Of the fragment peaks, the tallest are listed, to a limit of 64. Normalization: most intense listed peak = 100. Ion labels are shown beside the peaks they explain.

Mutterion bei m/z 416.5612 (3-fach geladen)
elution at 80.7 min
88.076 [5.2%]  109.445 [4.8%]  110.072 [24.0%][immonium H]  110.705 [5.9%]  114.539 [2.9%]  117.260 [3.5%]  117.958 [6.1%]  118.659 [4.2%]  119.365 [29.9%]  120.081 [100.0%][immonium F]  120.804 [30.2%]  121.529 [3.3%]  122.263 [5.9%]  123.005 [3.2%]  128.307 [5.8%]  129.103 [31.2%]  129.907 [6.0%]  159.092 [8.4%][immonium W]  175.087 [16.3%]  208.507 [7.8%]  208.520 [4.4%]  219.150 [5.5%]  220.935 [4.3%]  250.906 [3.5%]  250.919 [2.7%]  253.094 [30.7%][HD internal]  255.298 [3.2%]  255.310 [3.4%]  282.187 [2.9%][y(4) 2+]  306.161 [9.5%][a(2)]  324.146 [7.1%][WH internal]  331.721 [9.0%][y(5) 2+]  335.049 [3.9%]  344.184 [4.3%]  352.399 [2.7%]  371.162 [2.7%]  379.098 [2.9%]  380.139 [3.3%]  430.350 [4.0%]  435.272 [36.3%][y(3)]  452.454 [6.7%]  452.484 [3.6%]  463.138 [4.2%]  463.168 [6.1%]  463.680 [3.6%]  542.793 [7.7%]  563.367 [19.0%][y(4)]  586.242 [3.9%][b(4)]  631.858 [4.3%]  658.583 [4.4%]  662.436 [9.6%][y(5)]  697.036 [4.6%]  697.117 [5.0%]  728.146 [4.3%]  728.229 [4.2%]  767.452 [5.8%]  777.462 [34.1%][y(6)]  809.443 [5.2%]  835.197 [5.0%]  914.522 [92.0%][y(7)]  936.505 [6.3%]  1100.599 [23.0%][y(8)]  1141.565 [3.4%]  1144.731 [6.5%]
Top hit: FWHDVKLRF, probability 0.99
PTMs: none; Mass error: +0.5 ppm; Cleavages seen: 6 of 8; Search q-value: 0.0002; Source protein: Uncharacterized protein C3orf38 (C3orf38, Q5JPI3); Neutral mass: 1246.662 Da; Stretches of unproven order: L7-F9

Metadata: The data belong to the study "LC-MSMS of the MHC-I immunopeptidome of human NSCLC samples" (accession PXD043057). Sampled organism(s): Homo sapiens. Recorded for this sample: material: lung tumor tissue; clinical group: non-small cell lung carcinoma; extract: MHC class I immunoprecipitation (W6/32), eluted peptides. A protease was not used on the sample before the peptides were measured. Instrument: orbitrap.